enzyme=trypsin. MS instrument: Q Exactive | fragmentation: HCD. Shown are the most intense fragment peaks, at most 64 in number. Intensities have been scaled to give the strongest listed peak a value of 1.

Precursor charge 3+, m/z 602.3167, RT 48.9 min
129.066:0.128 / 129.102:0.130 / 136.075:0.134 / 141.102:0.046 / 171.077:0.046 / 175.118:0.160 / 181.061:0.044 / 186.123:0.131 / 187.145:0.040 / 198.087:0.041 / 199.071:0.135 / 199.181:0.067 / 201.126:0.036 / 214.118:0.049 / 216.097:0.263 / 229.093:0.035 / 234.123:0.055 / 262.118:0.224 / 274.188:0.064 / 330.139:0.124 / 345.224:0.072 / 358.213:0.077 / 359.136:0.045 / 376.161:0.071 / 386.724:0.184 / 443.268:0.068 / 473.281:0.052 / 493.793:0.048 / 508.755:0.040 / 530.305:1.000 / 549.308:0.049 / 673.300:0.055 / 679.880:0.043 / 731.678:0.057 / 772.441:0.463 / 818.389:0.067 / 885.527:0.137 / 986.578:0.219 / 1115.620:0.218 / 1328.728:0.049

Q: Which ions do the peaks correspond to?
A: 175.118 y(1) +R; 274.188 y(2) +V; 345.224 y(3) +A; 473.281 y(4) +Q; 530.305 y(5) +G; 772.441 y(6) +K[GG]; 386.724 y(6)^2; 885.527 y(7) +L; 443.268 y(7)^2; 986.578 y(8) +T; 493.793 y(8)^2; 1115.620 y(9) +E; 1328.728 y(11) +NV; 216.097 b(2) +TN; 330.139 b(3) +N; 549.308 y(9)-H2O^2; 198.087 b(2)-H2O; 199.071 b(2)-NH3; 673.300 b(6)-NH3; 186.123 int. NV-CO; 214.118 int. NV; 229.093 int. NN; 234.123 int. NF-CO; 262.118 int. NF; 376.161 int. NNF

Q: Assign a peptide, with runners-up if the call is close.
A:
  TNNFNVETLK[GG]GQAVR	0.99

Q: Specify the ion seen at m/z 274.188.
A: At m/z 274.188 the ion is y(2), which denotes the last 2 residues (VR), charge 1+.

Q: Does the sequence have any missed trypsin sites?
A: Missed cleavages: none.

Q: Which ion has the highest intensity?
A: m/z 530.305 is y(5): the last 5 residues (GQAVR), charge 1+.

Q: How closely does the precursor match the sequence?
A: Against the calculated m/z of 602.3149, the error is +3.1 ppm.